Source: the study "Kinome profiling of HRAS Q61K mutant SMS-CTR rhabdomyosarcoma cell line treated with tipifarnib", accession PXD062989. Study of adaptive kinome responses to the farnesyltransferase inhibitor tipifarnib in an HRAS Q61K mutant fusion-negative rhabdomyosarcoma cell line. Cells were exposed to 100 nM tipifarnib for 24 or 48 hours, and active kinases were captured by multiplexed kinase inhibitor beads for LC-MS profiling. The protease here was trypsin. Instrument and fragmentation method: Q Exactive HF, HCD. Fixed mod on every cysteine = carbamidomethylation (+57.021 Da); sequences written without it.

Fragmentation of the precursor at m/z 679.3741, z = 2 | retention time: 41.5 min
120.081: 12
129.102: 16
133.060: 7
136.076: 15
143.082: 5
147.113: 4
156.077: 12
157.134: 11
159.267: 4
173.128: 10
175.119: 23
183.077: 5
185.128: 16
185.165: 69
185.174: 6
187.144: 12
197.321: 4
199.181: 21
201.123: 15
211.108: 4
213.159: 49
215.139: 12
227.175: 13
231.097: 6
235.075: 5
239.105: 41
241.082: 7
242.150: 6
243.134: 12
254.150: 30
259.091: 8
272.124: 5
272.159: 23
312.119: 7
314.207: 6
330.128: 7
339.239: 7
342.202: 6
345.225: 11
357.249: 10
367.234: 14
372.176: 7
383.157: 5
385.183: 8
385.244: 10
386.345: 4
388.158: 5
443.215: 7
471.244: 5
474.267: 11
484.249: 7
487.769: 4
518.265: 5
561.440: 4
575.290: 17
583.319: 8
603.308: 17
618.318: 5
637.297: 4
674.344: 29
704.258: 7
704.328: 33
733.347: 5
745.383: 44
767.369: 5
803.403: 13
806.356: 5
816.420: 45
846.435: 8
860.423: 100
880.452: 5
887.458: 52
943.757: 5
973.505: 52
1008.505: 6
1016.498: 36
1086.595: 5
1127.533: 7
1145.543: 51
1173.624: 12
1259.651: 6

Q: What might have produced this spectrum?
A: IASLIGVEGGNATR
Certainty: 99%

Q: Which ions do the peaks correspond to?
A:
a2: 157.134
y1: 175.119
b2: 185.128
b3-H2O: 254.150
b3: 272.159
int. SLI: 314.207
a4: 357.249
b4-H2O: 367.234
b4: 385.244
y5: 518.265
y6: 575.290
y7: 704.328
y8: 803.403
y9: 860.423
y10: 973.505
y11: 1086.595
y12: 1173.624

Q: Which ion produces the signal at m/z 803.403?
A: m/z 803.403 is identified as y8, representing the last 8 residues (VEGGNATR), charge 1+.

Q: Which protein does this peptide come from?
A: Serine/threonine-protein kinase mTOR (MTOR, P42345), residues 90 to 103.

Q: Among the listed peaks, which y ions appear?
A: y1, y5, y6, y7, y8, y9, y10, y11 and y12.

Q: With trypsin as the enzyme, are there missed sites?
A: Zero.